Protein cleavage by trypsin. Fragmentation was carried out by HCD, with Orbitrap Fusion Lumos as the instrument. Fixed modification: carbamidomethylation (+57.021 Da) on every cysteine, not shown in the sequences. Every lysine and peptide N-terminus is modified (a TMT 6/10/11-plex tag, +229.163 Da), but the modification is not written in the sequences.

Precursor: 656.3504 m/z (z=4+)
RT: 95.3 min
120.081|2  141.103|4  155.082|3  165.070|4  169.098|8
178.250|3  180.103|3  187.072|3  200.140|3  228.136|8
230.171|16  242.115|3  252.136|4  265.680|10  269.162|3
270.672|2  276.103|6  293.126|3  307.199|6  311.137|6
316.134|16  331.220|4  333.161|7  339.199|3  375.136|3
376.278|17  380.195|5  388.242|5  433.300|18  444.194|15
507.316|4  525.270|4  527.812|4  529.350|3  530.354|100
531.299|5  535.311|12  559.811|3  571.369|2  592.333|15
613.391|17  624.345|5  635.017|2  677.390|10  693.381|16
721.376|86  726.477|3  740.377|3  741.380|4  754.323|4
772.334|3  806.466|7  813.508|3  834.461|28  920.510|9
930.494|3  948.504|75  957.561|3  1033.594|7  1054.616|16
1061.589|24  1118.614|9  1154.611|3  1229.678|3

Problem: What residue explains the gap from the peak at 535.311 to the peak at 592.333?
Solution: Here the gap is 57.022, a match for glycine (G) with its residue mass of 57.021.

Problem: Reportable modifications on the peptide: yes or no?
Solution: Yes. Reportable: oxidation on M11 and oxidation on M18.

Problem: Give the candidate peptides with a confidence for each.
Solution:
1. TGFGEINLPAM(ox)QPGSSIM(ox)PGK - 0.99

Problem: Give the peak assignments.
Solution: y1 +K at 376.278, y2 +G at 433.300, y3 +P at 530.354, y3^2+ at 265.680, y4 +M(ox) at 677.390, y4^2+ at 339.199, y9 at 1118.614, y9^2+ at 559.811, b1 +T at 331.220, b2 +G at 388.242, b3 +F at 535.311, b4 +G at 592.333, b5 +E at 721.376, b6 +I at 834.461, b7 +N at 948.504, b8 +L at 1061.589, b10 +PA at 1229.678, y4-CH4SO at 613.391, y4-CH4SO^2+ at 307.199, y5-CH4SO at 726.477, y6-CH4SO at 813.508, y8-CH4SO at 957.561, y9-CH4SO at 1054.616, y9-CH4SO^2+ at 527.812, b7-H2O at 930.494, a3 at 507.316, a5 at 693.381, a6 at 806.466, a7 at 920.510, a8 at 1033.594, internal-PA-CO at 141.103, internal-PG at 155.082, internal-PA at 169.098, internal-GE at 187.072, internal-IN-CO at 200.140, internal-IN at 228.136, internal-PGS at 242.115, internal-M(ox)Q at 276.103, internal-PAM(ox) at 316.134, internal-PAM(ox)Q at 444.194, imm. F at 120.081, whole tag at 230.171

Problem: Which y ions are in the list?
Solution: y1, y2, y3, y4 and y9.

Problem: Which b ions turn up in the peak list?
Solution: b1, b2, b3, b4, b5, b6, b7, b8 and b10.

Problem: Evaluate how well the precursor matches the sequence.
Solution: Using the theoretical m/z of 656.3472, one obtains an error of +4.8 ppm.